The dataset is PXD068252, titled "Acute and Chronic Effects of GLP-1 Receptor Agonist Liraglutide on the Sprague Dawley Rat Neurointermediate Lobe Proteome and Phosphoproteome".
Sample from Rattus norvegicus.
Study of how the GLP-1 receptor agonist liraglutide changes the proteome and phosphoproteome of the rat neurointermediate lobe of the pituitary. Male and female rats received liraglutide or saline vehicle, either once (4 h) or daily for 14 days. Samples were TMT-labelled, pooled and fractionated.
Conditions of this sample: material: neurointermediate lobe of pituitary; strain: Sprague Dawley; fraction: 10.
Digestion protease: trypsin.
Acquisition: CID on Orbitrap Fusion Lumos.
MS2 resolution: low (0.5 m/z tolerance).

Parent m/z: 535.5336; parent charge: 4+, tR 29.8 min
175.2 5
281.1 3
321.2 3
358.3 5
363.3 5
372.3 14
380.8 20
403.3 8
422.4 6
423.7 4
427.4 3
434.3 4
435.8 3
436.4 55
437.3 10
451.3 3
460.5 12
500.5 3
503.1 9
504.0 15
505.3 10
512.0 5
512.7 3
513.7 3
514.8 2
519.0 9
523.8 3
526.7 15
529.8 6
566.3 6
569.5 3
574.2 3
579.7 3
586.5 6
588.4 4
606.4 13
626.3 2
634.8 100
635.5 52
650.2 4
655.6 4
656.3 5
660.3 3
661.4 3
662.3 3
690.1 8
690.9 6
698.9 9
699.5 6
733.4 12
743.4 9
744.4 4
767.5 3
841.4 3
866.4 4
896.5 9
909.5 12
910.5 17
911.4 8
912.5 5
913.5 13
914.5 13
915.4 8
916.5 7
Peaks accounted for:
634.8: y11++
436.4: b5++
372.3: b4++
606.4: b3+
909.5: b14-H2O++
505.3: b2+
698.9: y12++ or b10++
743.4: b4+
403.3: y3+
586.5: y10++
529.8: y9++
175.2: y1+
588.4: b3-H2O+
434.3: b1+
767.5: y13++
Proposed sequence: [TMTpro]-EATHQPLGTRPEDVER
Confidence: 99%
Calculated monoisotopic mass: 2138.1041 Da | Matched intensity: 42% | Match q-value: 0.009 | Protein match: Microtubule-associated protein tau (Mapt, P19332) | Protein's organism: Rattus norvegicus | Residues the ladder does not order: G8-D13, V14-E15